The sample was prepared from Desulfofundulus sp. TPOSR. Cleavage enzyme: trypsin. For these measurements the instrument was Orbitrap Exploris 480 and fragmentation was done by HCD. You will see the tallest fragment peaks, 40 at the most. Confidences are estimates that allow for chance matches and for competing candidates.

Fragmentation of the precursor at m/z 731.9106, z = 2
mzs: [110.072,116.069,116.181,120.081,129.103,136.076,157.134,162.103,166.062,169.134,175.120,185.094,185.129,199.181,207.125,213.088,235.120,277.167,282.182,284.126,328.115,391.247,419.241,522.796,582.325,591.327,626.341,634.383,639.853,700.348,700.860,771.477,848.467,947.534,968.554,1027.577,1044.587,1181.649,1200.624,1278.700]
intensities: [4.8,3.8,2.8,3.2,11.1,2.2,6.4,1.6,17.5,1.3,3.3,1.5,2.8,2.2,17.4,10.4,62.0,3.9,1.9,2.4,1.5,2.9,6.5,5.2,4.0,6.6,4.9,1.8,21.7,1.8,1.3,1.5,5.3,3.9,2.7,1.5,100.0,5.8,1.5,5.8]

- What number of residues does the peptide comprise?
  It contains 13 residues.

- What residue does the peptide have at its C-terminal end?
  The residue is arginine (R).

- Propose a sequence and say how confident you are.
  * AIPHPVDVVNVFR, probability 90%

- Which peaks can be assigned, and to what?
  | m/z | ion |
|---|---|
| 175.120 | y(1) |
| 848.467 | y(7) |
| 947.534 | y(8) |
| 1044.587 | y(9) |
| 522.796 | y(9)^2 |
| 1181.649 | y(10) |
| 591.327 | y(10)^2 |
| 1278.700 | y(11) |
| 639.853 | y(11)^2 |
| 185.129 | b(2) |
| 282.182 | b(3) |
| 419.241 | b(4) |
| 582.325 | y(10)-H2O^2 |
| 157.134 | a(2) |
| 391.247 | a(4) |
| 207.125 | int PH-CO |
| 235.120 | int PH |
| 110.072 | imm. H |
| 120.081 | imm. F |

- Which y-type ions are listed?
  y1, y7, y8, y9, y10 and y11.

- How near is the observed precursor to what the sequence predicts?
  We calculate m/z 731.9119, so the error is -1.8 ppm.

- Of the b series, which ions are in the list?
  b2, b3 and b4.